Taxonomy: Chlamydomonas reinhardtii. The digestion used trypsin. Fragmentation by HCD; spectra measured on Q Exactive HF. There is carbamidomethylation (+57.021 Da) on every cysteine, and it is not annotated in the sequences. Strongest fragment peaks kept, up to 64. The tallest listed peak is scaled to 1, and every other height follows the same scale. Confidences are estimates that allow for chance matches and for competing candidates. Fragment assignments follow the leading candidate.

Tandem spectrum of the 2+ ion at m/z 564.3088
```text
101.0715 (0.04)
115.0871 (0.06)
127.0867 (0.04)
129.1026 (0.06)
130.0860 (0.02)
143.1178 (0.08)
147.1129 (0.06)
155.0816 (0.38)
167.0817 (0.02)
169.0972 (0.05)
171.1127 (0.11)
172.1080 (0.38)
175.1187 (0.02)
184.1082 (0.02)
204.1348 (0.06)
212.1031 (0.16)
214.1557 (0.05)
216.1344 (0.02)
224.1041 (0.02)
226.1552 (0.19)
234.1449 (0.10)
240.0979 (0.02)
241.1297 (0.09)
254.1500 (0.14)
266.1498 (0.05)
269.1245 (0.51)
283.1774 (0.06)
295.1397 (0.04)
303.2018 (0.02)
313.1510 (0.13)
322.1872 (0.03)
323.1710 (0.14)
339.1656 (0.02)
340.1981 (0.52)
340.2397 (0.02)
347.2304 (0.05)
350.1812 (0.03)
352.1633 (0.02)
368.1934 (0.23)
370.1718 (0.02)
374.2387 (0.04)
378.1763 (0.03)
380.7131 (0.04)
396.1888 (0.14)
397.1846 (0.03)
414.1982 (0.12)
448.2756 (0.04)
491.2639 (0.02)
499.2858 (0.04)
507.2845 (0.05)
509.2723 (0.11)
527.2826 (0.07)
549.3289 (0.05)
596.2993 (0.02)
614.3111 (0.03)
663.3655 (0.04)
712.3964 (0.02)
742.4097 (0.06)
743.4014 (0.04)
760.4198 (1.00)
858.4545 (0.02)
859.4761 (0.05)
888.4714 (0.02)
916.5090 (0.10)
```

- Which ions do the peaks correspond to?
  y7 = 760.4198, a5 = 340.1981, b4 = 269.1245, GP internal = 155.0816, b5 = 368.1934, b3 = 212.1031, PGV internal = 254.1500, PNT internal = 313.1510, PNTT internal = 414.1982, y2 = 234.1449, y9 = 916.5090, a4 = 241.1297, y11-NH3 2+ = 527.2826, y7-H2O = 742.4097, y1-H2O = 129.1026, y1 = 147.1129, y5 = 549.3289, y3 = 347.2304, y10 2+ = 507.2845, y7 2+ = 380.7131, GP-CO internal = 127.0867, y6 = 663.3655, PNT-H2O internal = 295.1397, y4 = 448.2756, b5-H2O = 350.1812, PNTTIS internal = 614.3111, y1-NH3 = 130.0860, y2-H2O = 216.1344, a3 = 184.1082

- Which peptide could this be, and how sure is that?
  GGPGVPNTTISK 99%

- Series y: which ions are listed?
  y1, y2, y3, y4, y5, y6, y7, y9 and y10.